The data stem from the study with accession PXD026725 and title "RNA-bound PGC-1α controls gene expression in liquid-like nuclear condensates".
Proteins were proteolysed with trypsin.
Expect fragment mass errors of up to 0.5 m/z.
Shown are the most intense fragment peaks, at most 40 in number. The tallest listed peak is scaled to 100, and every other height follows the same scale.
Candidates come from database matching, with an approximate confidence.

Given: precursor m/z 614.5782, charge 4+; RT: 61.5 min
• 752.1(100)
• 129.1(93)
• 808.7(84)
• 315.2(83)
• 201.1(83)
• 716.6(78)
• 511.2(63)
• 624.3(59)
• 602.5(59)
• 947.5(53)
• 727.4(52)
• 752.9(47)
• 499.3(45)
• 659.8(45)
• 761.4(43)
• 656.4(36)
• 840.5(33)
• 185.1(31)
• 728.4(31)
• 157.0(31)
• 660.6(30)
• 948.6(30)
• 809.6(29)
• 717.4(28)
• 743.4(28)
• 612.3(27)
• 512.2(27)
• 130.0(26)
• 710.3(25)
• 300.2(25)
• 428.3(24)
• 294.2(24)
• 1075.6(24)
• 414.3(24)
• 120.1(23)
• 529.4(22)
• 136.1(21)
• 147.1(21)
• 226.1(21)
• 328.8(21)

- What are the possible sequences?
  - DIKNGQALLALDKQWHLGC[Carbamidomethyl]FK 99%

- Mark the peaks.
  752.1 y12++ | 129.1 y1-H2O+ | 808.7 y13++ | 201.1 a2+ | 716.6 y11++ | 511.2 y4+ | 624.3 y5+ | 602.5 y9++ | 947.5 y7+ | 727.4 b7+ | 659.8 y10++ | 761.4 y6+ | 656.4 b6+ | 840.5 b8+ | 728.4 b7+ isotope | 948.6 y7+ isotope | 512.2 y4+ isotope | 710.3 b7-NH3+ | 294.2 y2+ | 1075.6 y8+ | 120.1 imm F | 147.1 y1+ | 328.8 b6++